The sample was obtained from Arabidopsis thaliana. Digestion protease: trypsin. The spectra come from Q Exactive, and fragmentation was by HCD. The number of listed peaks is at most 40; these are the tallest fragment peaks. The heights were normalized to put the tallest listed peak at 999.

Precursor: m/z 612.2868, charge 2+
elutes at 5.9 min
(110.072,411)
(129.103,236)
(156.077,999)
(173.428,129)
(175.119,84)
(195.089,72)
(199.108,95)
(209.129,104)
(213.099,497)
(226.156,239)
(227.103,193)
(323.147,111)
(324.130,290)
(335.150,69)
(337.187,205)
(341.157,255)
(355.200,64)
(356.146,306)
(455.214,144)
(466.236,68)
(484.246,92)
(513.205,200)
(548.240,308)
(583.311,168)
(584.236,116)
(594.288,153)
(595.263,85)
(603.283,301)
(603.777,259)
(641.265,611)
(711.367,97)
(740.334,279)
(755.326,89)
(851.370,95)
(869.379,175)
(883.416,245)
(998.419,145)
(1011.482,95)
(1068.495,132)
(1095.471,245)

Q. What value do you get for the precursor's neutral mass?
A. First m/z − 1.00728, then × 2: 1222.559 Da.

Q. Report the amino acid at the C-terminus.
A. Histidine, written H.

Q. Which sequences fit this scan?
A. KPEEVGAGDQGH
Probability: 0.99

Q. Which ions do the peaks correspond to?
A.
mz,ion
156.08,y1
213.10,y2
341.16,y3
513.21,y5
641.27,y7
740.33,y8
869.38,y9
998.42,y10
1095.47,y11
548.24,y11(2+)
226.16,b2
355.20,b3
484.25,b4
583.31,b5
711.37,b7
883.42,b9
1011.48,b10
1068.50,b11
195.09,y2-H2O
323.15,y3-H2O
324.13,y3-NH3
851.37,y9-H2O
209.13,b2-NH3
337.19,b3-H2O
466.24,b4-H2O
603.28,prec-H2O(2+)
603.78,prec-NH3(2+)
199.11,PE-CO internal
227.10,PE internal
356.15,PEE internal
455.21,PEEV internal
110.07,H immonium

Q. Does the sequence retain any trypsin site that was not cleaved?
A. None present.

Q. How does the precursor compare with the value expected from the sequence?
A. The theoretical value, m/z 612.2862, yields a relative error of +1.0 ppm.

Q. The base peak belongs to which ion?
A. The signal at m/z 156.077 corresponds to y1, namely the last residue (H), charge 1+.

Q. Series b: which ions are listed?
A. b2, b3, b4, b5, b7, b9, b10 and b11.